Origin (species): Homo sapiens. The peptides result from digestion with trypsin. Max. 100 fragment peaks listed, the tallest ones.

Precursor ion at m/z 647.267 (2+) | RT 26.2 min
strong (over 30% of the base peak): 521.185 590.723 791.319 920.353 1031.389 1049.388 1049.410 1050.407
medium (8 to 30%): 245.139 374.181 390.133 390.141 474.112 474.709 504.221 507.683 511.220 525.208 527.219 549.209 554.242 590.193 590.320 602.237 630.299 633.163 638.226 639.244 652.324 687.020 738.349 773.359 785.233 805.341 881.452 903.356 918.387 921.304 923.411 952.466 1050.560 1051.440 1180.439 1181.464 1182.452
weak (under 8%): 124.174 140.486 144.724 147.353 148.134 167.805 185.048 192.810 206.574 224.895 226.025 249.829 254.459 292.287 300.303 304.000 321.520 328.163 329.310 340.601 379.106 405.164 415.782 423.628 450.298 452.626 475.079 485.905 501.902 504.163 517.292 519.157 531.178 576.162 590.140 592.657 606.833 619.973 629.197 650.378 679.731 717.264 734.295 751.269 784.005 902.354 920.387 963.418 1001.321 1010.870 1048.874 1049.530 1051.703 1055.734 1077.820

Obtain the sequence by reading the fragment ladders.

Precursor at m/z 647.267 and 2+, hence neutral mass 1292.519 Da.

Beginning at water plus a proton (19.018), read the y ions from the C-terminus:
y 390.141: +371.123 = a stretch of undetermined residues
y 521.185: +131.044 = M
y 734.295: +213.110 = possibly G + R, or N + V (order not shown)
y 791.319: +57.024 = G
y 920.353: +129.034 = E
y 1049.410: +129.057 = E
y 1180.439: +131.029 = M
The gap from the last y ion to the whole peptide (MH+) is 113.09, which corresponds to L/I

The b series goes from the N-terminus, and its starting value is a proton (1.007):
b 374.181: +373.174 = a stretch of undetermined residues
b 773.359: +399.178 = a stretch of undetermined residues
Last b ion to whole peptide (MH+, less water): 502.16 = a stretch of undetermined residues

Sequence with mass gaps: LMEEG[213.110 Da]M[371.123 Da]. Mass does not tell L from I, so L stands for either.

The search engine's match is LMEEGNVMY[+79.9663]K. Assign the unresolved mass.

- NV: calculated 213.111, observed 213.110
- Y[+79.9663]K: calculated 371.125, observed 371.123
The peptide's calculated mass is 1292.518 Da.

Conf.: confident, 99%
Fragment assignments:
* 374.181 = b3
* 390.133 = int(MEE)
* 390.141 = y2
* 504.163 = y3-NH3
* 521.185 = y3
* 525.208 = y8^2
* 590.723 = y9^2
* 717.264 = y5-NH3
* 734.295 = y5
* 773.359 = b7
* 791.319 = y6
* 902.354 = y7-H2O
* 920.353 = y7
* 1031.389 = y8-H2O
* 1049.410 = y8
* 1050.407 = y8 isotope
* 1180.439 = y9